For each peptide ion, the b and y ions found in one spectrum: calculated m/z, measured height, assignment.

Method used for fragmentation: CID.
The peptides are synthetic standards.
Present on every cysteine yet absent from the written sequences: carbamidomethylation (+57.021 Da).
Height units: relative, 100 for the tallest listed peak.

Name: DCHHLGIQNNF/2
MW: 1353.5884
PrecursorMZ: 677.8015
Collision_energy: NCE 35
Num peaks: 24
276.065 2 b2
280.129 3 y2
332.137 1 b5^2+
394.172 4 y3
413.124 4 b3
417.190 1 b7^2+
481.219 5 b8^2+
522.231 12 y4
538.241 18 b9^2+
540.273 10 y9^2+
550.183 8 b4
595.262 100 b10^2+
620.288 27 y10^2+
635.315 5 y5
663.267 20 b5
692.336 2 y6
720.288 7 b6
805.420 8 y7
833.372 29 b7
942.479 6 y8
961.431 21 b8
1075.474 8 b9
1079.538 4 y9
1189.517 1 b10

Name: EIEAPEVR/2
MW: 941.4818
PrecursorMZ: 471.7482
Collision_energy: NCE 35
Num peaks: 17
175.119 2 y1
243.134 3 b2
250.645 1 y4^2+
274.187 2 y2
286.164 1 y5^2+
350.685 3 y6^2+
372.177 1 b3
403.230 1 y3
407.227 2 y7^2+
443.214 2 b4
500.283 100 y4
540.266 1 b5
571.320 12 y5
669.309 1 b6
700.362 12 y6
768.377 1 b7
813.446 1 y7

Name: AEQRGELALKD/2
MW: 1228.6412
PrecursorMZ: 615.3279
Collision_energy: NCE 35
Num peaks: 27
201.087 1 b2
262.140 15 y2
329.146 1 b3
336.159 1 b6^2+
344.697 1 y6^2+
373.208 1 y7^2+
375.224 8 y3
392.701 1 b7^2+
428.220 4 b8^2+
446.261 4 y4
451.259 1 y8^2+
484.762 5 b9^2+
485.247 5 b4
515.288 38 y9^2+
542.268 1 b5
548.809 4 b10^2+
559.345 6 y5
579.809 1 y10^2+
671.311 11 b6
688.388 1 y6
745.409 2 y7
784.395 14 b7
855.432 39 b8
901.510 1 y8
968.516 100 b9
1029.569 1 y9
1096.611 1 b10

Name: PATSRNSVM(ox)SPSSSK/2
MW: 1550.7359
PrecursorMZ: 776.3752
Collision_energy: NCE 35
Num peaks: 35
234.145 7 y2
270.145 2 b3
321.177 18 y3
357.177 1 b4
408.209 10 y4
463.218 1 y9^2+
480.732 2 b9^2+
505.262 100 y5
513.278 19 b5
524.248 7 b10^2+
572.774 4 b11^2+
592.294 82 y6
598.290 7 y11^2+
616.290 12 b12^2+
627.321 22 b6
641.806 27 y12^2+
692.330 38 y13^2+
703.322 26 b14^2+
714.353 24 b7
727.849 26 y14^2+
739.329 49 y7
813.421 87 b8
838.398 12 y8
925.430 13 y9
960.457 92 b9
1039.472 29 y10
1047.489 91 b10
1144.542 1 b11
1195.574 1 y11
1231.574 18 b12
1282.606 5 y12
1318.606 17 b13
1383.653 5 y13
1405.638 12 b14
1454.690 1 y14

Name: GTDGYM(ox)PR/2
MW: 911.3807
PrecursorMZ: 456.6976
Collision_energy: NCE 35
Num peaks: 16
159.076 20 b2
175.119 17 y1
272.172 76 y2
274.103 7 b3
320.150 2 y5^2+
331.125 16 b4
377.663 100 y6^2+
419.207 66 y3
428.187 36 y7^2+
494.188 18 b5
582.270 39 y4
639.292 56 y5
641.224 33 b6
738.276 6 b7
754.319 67 y6
855.367 1 y7

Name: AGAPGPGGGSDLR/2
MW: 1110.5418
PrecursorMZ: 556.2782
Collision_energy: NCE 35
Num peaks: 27
175.119 1 y1
200.103 1 b3
288.203 13 y2
297.156 1 b4
354.177 2 b5
379.693 2 y8^2+
403.230 1 y3
408.204 1 y9^2+
451.230 1 b6
456.730 100 y10^2+
490.262 1 y4
492.249 8 y11^2+
508.251 1 b7
520.760 1 y12^2+
547.283 6 y5
565.273 1 b8
604.305 1 y6
622.294 1 b9
661.326 1 y7
709.326 1 b10
758.379 5 y8
815.401 2 y9
824.353 8 b11
912.453 4 y10
937.437 1 b12
983.490 1 y11
1040.512 1 y12

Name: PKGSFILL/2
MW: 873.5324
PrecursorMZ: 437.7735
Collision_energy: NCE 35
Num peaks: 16
132.102 8 y1
226.155 2 b2
245.186 32 y2
283.176 1 b3
315.684 3 b6^2+
358.270 100 y3
370.208 1 b4
372.226 33 b7^2+
389.247 1 y7^2+
505.338 1 y4
517.277 4 b5
592.370 1 y5
630.361 98 b6
649.392 2 y6
743.445 65 b7
777.487 2 y7

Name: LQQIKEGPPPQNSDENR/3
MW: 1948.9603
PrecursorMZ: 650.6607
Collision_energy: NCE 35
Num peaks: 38
242.150 14 b2
267.119 1 y4^2+
289.162 2 y2
306.197 1 b5^2+
370.208 8 b3
399.229 2 b7^2+
418.204 4 y3
480.212 3 y8^2+
483.293 11 b4
496.282 6 b9^2+
528.739 12 y9^2+
533.231 5 y4
577.265 27 y10^2+
605.776 6 y11^2+
608.838 7 b11^2+
611.388 4 b5
620.263 10 y5
670.297 3 y12^2+
709.375 4 b13^2+
734.306 28 y6
734.345 28 y13^2+
740.430 4 b6
766.889 2 b14^2+
790.887 29 y14^2+
797.452 10 b7
831.410 3 b15^2+
854.916 100 y15^2+
862.365 2 y7
888.432 2 b16^2+
894.504 5 b8
959.418 12 y8
991.557 1 b9
1056.470 5 y9
1088.610 1 b10
1153.523 1 y10
1210.545 1 y11
1216.668 1 b11
1339.587 1 y12